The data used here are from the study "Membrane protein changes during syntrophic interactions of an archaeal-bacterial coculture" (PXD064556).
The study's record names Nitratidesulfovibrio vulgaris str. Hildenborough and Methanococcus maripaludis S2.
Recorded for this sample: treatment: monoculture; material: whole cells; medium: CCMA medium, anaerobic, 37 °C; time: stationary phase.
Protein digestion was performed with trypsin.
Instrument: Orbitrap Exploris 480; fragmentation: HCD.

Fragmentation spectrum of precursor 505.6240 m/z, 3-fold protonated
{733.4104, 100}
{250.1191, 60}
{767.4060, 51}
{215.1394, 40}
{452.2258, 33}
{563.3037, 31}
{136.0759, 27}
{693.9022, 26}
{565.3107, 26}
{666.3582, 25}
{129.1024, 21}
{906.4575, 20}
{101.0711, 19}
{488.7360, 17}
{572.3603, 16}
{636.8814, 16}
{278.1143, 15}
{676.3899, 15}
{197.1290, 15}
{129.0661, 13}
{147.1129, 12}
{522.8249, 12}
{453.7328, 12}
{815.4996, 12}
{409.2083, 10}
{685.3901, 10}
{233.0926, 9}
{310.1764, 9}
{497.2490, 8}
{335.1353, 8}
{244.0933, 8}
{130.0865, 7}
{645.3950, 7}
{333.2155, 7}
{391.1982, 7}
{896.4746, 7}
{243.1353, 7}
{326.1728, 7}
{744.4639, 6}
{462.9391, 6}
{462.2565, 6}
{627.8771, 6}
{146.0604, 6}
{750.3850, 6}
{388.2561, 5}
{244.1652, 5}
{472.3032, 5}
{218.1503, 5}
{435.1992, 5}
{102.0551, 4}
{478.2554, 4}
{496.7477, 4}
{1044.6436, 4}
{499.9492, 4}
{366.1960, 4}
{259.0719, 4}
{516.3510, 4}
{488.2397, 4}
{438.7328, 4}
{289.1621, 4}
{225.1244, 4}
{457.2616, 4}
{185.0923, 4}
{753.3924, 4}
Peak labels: 147.1129 y1 | 218.1503 y2 | 388.2561 y4 | 516.3510 y5 | 645.3950 y6 | 744.4639 y7 | 815.4996 y8 | 472.3032 y9^2 | 1044.6436 y10 | 522.8249 y10^2 | 572.3603 y11^2 | 636.8814 y12^2 | 693.9022 y13^2 | 462.9391 y13^3 | 129.0661 b2 | 129.1024 y1-H2O | 130.0865 y1-NH3 | 627.8771 y12-H2O^2 | 685.3901 y13-NH3^2 | 753.3924 b8-H2O | 101.0711 a2 | 499.9492 precursor-NH3^3 | 102.0551 imm(E)
Top hit: GANEVTKAVEKGIAK
Est. probability: 0.99
Alternative assignments: none close
Modifications: none
Precursor error: +2.5 ppm
Matched intensity: 26%
Cleavages seen: 12 of 14
Taxon: Methanococcus maripaludis
Precursor neutral mass: 1513.850 Da
Residues whose order the peaks leave open: G1-A2, G12-I13